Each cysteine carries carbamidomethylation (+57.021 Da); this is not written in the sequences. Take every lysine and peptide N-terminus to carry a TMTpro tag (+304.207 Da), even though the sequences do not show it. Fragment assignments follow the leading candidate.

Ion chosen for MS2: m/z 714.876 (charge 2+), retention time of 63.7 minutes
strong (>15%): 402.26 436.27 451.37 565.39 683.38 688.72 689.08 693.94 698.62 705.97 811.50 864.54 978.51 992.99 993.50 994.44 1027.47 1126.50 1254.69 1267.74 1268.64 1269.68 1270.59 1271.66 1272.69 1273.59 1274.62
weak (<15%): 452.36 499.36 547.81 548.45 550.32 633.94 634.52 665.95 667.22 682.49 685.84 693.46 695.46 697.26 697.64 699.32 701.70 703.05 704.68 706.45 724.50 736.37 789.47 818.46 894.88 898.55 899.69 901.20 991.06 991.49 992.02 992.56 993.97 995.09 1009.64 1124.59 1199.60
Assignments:
| m/z | ion |
|---|---|
| 402.26 | y3+ +VQR |
| 864.54 | y7+ |
| 993.50 | y8+ +E |
| 436.27 | b1+ +M |
| 565.39 | b2+ +E |
| 811.50 | b4+ +FV |
| 898.55 | b5+ +S |
| 1027.47 | b6+ +E |
| 1126.50 | b7+ +V |
| 1254.69 | b8+ +Q |
| 695.46 | b3-NH3+ |
| 705.97 | precursor-H2O++ |
| 899.69 | b5+ isotope |
Shortlist: {"MEFVSEVQR": "almost certain"}
Chemical formula: C56[13C]7H102N14[15N]2O19S; Calculated mass: 1427.7403 Da; Backbone bonds with an ion: 7 of 8; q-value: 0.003; Source protein: Small ribosomal subunit protein mS26 (MRPS26, Q9BYN8); Measured neutral mass: 1427.737 Da; Residues whose order the peaks leave open: F3-V4

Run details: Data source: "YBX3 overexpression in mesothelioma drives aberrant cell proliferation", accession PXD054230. The sample was sourced from Homo sapiens. Experimental condition: material: cultured cells; mixed conditions: mesothelioma patient-derived cell lines 7T, 8T, 13T and healthy primary control cells. The enzyme used for digestion was trypsin. Which instrument and fragmentation? Orbitrap Fusion Lumos and CID. Fragment m/z values are accurate only to about 0.5.